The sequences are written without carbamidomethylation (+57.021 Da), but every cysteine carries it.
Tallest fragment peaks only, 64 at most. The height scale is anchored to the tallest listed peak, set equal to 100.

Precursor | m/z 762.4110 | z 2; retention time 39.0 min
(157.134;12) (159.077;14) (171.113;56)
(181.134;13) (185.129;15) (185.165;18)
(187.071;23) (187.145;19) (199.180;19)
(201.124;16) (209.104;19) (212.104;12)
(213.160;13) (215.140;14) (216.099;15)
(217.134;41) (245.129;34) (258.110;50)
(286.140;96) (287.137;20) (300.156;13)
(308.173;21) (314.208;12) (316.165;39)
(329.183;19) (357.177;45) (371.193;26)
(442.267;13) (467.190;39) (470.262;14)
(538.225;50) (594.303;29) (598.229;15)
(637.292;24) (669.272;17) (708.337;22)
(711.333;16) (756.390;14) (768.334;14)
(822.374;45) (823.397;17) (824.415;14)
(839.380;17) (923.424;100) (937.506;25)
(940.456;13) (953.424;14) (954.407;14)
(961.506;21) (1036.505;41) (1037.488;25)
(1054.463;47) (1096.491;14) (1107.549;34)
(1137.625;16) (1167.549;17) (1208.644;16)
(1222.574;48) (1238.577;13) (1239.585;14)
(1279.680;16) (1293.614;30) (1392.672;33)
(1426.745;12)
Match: PFAASIIISSFNEK (likely)
Precursor neutral mass: 1522.807 Da
Fragment assignments:
m/z 711.333: y6
m/z 824.415: y7
m/z 937.506: y8
m/z 1137.625: y10
m/z 1208.644: y11
m/z 1279.680: y12
m/z 1426.745: y13
m/z 245.129: b2
m/z 316.165: b3
m/z 217.134: a2

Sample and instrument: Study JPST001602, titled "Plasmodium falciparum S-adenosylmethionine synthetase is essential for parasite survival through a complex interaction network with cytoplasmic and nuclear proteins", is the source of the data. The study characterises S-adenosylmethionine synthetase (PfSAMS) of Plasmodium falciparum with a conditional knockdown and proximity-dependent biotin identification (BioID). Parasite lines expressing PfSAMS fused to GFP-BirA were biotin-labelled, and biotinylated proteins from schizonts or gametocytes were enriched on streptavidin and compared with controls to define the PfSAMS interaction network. Sample conditions: organism: Plasmodium falciparum; strain: NF54; extract: streptavidin pull-down of biotinylated proteins; method: nanoLC-MS/MS Orbitrap Exploris 480 DDA positive mode. The digesting enzyme was trypsin. Fragmentation mode: HCD.